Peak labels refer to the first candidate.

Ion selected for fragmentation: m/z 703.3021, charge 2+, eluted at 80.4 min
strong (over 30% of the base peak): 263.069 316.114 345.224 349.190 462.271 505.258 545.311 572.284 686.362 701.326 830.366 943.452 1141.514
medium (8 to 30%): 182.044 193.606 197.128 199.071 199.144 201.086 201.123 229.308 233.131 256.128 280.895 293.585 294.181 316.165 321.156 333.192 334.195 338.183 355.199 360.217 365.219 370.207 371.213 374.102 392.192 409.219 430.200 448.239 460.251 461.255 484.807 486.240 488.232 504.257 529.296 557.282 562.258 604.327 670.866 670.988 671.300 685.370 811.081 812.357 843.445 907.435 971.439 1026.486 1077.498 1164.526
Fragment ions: 201.086 [b2]; 316.114 [b3]; 321.156 [y2-NH3]; 338.183 [y2]; 392.192 [y3-NH3]; 409.219 [y3]; 572.284 [y4]; 671.300 [precursor-CH4SO++]; 701.326 [y5]; 812.357 [y6-H2O]; 830.366 [y6]; 943.452 [y7]; 1026.486 [y8-CH4SO]; 1141.514 [y9-CH4SO]
Likeliest peptide: AEDM[Oxidation]LEEYAYR
Certainty: secure
Competing matches: none in contention
PTMs: oxidation on M4; Molecular formula: C60H88N14O23S; Precursor error: +2.1 ppm; Share of listed intensity explained: 32%; Bonds covered: 8 of 10; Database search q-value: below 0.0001; From protein: Shikimate dehydrogenase (NADP(+)) (aroE, Q8KBH8); Residues: 163-173; Protein's organism: Chlorobaculum tepidum; Measured neutral mass: 1404.590 Da

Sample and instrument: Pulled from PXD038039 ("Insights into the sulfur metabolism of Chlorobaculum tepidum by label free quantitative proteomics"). Origin (species): Chlorobaculum tepidum TLS. Sample conditions: material: whole cell lysate; time: 40 hours post incubation. Cleaved with trypsin. Fragmentation = HCD.